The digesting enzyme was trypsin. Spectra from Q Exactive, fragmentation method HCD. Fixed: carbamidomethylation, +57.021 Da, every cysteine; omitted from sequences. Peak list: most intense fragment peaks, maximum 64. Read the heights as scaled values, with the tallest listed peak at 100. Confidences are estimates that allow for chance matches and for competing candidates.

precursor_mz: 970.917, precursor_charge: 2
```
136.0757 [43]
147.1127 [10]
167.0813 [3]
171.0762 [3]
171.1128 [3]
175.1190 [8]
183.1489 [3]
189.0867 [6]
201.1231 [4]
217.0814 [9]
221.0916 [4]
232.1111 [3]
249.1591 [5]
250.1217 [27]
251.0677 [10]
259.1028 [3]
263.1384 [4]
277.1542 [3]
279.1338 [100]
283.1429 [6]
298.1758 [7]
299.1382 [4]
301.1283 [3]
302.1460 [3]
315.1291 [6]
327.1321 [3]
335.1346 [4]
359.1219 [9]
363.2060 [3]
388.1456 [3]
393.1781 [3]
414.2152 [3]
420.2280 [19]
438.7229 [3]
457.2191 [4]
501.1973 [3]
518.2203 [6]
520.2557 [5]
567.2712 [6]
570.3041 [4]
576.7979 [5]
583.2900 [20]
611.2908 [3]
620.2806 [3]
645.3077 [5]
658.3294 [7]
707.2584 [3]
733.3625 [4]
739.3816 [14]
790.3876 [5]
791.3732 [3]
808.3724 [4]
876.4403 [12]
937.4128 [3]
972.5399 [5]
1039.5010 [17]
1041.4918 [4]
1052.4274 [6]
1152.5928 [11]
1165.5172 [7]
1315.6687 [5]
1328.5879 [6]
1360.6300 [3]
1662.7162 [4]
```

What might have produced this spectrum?
1) KADQAMYEDLYYGNPY (high, 90%)

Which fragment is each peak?
y2 at 279.1338, Imm-Y at 136.0757, b10 at 1165.5172, b9 at 1052.4274, int(ADQ) at 315.1291, b11 at 1328.5879, b6 at 645.3077, b14 at 1662.7162, b7 at 808.3724, int(YGN) at 335.1346, y3 at 393.1781, b8 at 937.4128

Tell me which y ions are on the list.
y2 and y3.

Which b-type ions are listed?
b6, b7, b8, b9, b10, b11 and b14.

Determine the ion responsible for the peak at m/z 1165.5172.
You are looking at b10 at m/z 1165.5172, which corresponds to the first 10 residues (KADQAMYEDL), charge 1+.

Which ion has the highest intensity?
m/z 279.1338 is assigned as y2, that is, the last 2 residues (PY), charge 1+.